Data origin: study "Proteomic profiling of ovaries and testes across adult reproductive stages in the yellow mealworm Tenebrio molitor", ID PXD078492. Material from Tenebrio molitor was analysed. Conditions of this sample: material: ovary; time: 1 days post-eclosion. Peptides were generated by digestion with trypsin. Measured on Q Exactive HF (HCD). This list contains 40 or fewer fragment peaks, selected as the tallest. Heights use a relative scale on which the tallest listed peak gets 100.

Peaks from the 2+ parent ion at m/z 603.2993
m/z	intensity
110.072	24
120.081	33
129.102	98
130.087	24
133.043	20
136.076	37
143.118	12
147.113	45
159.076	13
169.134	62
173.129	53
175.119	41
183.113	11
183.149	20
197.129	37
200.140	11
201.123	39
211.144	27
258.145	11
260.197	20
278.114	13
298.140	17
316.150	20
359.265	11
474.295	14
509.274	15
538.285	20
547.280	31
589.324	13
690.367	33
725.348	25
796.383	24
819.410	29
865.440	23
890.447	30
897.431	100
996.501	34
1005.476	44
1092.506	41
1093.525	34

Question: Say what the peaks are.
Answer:
129.102,y1-H2O
130.087,y1-NH3
147.113,y1
173.129,a2
183.113,b2-H2O
201.123,b2
260.197,y2
298.140,b3-H2O
316.150,b3
359.265,y3
474.295,y4
589.324,y5
690.367,y6
819.410,y7
890.447,y8
1005.476,y9
1092.506,y10

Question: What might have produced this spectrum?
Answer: LSDAETDDVLK
Confidence: 99%
Another precursor seems to contribute: IPVTASESFQK (2+, m/z 603.82): b2 211.144, y4 509.274, y6 725.348, y7 796.383, y8 897.431, y9 996.501